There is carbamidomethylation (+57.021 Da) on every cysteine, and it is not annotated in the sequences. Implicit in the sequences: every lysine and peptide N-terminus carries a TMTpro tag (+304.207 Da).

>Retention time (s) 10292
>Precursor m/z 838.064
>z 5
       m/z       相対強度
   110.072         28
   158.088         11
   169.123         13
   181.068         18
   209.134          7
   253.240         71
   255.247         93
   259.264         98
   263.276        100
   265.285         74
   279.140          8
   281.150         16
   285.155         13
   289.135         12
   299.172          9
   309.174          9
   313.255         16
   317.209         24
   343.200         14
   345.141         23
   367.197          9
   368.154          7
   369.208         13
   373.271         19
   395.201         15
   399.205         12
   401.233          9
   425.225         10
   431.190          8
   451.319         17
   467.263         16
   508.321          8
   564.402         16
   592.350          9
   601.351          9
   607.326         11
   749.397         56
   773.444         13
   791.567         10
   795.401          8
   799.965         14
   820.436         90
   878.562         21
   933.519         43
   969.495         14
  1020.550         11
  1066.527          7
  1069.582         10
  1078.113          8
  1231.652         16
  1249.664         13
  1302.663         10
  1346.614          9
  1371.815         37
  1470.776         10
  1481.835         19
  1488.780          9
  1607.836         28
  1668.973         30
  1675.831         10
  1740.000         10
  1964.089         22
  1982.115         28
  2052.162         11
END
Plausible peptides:
#1 SLEDALSQTASVTLQAITAQNAAVQAVNAHSNILK, probability 90%
Mods: only the fixed ones
Calculated monoisotopic mass: 4185.2890 Da
Share of listed intensity explained: 34%
Bonds covered: 13 of 34
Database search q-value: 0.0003
Stretches of unproven order: S1-D4, Q8-T9, A10-T13, L14-A19, Q20-N21, A23-A29, S31-I33
Marked peaks:
110.072 immonium H
285.155 int(AVN)
299.172 int(AVQ)
451.319 y1
508.321 y6 2+
564.402 y2
749.397 b4
820.436 b5
878.562 y5
933.519 b6
1020.550 b7
1231.652 b9-H2O
1249.664 b9
1481.835 y11-NH3
1488.780 b12-H2O
1607.836 b13
1668.973 y13
1740.000 y14
1964.089 y16-H2O
1982.115 y16

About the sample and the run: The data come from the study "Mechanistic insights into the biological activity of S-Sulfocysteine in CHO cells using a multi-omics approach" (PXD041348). Sample organism: Cricetulus griseus. Recorded for this sample: run type: fraction series; strain: CHO-K1 GS; material: cells; extract: tryptic peptides, high pH reversed-phase fraction; fraction: fraction 1. Proteins were subjected to digestion with trypsin. The instrument used was timsTOF Pro.